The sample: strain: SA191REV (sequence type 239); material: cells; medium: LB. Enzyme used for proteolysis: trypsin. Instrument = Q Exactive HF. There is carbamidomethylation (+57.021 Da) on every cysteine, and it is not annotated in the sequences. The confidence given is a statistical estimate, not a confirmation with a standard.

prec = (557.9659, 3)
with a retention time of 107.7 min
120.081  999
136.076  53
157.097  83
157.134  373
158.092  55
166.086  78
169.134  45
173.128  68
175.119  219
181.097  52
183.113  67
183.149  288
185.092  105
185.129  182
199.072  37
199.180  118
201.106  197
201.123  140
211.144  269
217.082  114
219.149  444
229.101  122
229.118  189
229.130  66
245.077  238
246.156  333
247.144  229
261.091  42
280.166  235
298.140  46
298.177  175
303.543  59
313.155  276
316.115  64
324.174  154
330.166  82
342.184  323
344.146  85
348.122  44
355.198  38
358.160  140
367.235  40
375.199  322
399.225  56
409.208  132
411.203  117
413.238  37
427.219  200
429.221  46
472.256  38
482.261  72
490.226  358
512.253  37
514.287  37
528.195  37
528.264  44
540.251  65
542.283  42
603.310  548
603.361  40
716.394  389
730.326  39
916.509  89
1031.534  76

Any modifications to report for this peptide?
Nope.

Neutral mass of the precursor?
1670.876 Da, found by subtracting 1.00728 from the m/z and multiplying the difference by 3.

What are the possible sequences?
1. AIIDEVDSILIDEAR, 99%

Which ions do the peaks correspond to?
157.13 [a2], 158.09 [y1-NH3], 175.12 [y1], 185.13 [b2], 229.13 [y2-NH3], 246.16 [y2], 316.12 [internal DEA], 344.15 [internal DEV], 358.16 [internal IDE], 375.20 [y3], 413.24 [b4], 490.23 [y4], 514.29 [a5], 542.28 [b5], 603.31 [y5], 716.39 [y6], 916.51 [y8], 1031.53 [y9]

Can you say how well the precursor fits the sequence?
That is an error of +1.9 ppm, since the calculated m/z is 557.9648.

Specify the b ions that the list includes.
b2, b4 and b5.

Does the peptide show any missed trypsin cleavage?
No missed cleavages.